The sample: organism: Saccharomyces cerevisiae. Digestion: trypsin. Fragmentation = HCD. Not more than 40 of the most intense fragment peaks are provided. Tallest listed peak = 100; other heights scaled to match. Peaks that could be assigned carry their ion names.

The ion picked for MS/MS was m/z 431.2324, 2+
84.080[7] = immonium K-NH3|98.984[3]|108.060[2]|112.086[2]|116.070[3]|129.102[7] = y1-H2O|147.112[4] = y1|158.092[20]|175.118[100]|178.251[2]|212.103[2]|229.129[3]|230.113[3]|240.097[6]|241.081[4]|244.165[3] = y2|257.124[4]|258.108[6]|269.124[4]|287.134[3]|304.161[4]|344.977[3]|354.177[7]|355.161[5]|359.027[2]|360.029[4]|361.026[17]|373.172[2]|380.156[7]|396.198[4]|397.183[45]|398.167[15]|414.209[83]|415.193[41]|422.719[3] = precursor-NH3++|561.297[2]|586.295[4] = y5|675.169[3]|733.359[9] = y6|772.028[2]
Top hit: KFNNNPK [0.90]
Formula: C38H60N12O11
Mass error: -0.2 ppm
Intensity explained: 8%
Order taken from the database: none